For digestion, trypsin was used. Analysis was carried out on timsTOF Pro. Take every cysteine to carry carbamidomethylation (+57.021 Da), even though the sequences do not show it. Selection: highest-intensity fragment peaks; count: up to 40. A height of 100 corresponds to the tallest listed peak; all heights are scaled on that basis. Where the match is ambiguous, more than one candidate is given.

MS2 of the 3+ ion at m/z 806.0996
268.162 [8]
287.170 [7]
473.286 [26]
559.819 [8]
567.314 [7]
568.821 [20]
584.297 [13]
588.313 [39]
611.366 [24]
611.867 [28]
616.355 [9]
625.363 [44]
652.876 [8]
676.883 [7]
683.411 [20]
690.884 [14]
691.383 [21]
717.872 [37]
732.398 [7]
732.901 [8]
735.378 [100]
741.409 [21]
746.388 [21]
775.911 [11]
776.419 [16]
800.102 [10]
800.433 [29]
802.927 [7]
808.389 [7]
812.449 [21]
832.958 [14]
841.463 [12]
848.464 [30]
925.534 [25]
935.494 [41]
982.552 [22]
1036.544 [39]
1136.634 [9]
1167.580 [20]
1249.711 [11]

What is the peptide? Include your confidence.
TGKPLSVELGPGIMTSIFDGIQR [almost certain]

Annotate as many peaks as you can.
287.170 = b3, 473.286 = y4, 559.819 = b12-H2O++, 567.314 = b6-NH3, 568.821 = b12++, 584.297 = y10++, 588.313 = y5, 616.355 = b13-H2O++, 625.363 = b13++, 683.411 = b7, 690.884 = b14++, 691.383 = b14++ iso1, 717.872 = y13++, 732.398 = b15-H2O++, 732.901 = b15-NH3++, 735.378 = y6, 741.409 = b15++, 746.388 = y14++, 775.911 = b16-H2O++, 776.419 = b16-NH3++, 800.102 = prec-H2O+++, 800.433 = prec-NH3+++, 802.927 = y15++, 812.449 = b8, 832.958 = b17-NH3++, 841.463 = b17++, 848.464 = y7, 925.534 = b9, 935.494 = y8, 982.552 = b10, 1036.544 = y9, 1136.634 = b12, 1167.580 = y10, 1249.711 = b13

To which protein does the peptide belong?
H(+)-transporting two-sector ATPase (EDS130_LOCUS19139, A0A814Z1M9, Adineta ricciae), residues 83 to 105 (shared; other genes: 5).

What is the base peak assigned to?
The peak at m/z 735.378 is the ion y6, which here means the last 6 residues (FDGIQR), charge 1+.

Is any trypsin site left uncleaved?
No missed sites.

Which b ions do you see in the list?
b3, b7, b8, b9, b10, b12, b13, b14, b15 and b17.